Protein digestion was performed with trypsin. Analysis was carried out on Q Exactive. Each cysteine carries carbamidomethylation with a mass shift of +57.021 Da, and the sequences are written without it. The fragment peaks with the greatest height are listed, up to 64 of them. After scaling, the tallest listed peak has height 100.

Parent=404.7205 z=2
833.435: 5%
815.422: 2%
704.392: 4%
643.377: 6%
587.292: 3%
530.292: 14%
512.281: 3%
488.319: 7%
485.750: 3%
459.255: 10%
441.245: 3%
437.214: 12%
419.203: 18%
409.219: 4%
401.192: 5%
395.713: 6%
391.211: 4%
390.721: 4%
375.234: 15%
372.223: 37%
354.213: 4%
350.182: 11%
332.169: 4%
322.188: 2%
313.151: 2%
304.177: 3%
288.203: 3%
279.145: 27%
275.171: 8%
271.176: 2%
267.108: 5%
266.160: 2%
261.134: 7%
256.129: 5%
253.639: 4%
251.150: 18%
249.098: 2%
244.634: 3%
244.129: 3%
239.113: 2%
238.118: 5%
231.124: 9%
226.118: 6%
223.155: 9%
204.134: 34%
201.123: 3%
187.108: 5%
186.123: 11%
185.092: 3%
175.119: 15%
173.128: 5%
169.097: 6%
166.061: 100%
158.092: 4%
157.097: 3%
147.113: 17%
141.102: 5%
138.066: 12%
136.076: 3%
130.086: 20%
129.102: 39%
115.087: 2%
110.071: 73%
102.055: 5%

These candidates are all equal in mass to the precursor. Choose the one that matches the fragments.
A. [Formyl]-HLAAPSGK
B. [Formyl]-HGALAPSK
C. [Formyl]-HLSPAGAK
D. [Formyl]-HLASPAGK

D; [Formyl]-HLASPAGK.

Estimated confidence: 90%
Peaks accounted for: 110.071 (immonium H), 129.102 (y1-H2O), 130.086 (y1-NH3), 138.066 (a1), 141.102 (int(PA-CO)), 147.113 (y1), 157.097 (int(SP-CO)), 166.061 (b1), 169.097 (int(PA)), 185.092 (int(SP)), 186.123 (y2-H2O), 187.108 (y2-NH3), 204.134 (y2), 226.118 (int(PAG)), 238.118 (int(ASP-H2O)), 251.150 (a2), 256.129 (int(ASP)), 261.134 (b2-H2O), 275.171 (y3), 279.145 (b2), 313.151 (int(SPAG)), 332.169 (b3-H2O), 350.182 (b3), 354.213 (y4-H2O), 372.223 (y4), 395.713 (p-H2O²⁺), 409.219 (a4), 419.203 (b4-H2O), 437.214 (b4), 441.245 (y5-H2O), 459.255 (y5), 512.281 (y6-H2O), 530.292 (y6), 587.292 (b6-H2O), 643.377 (y7)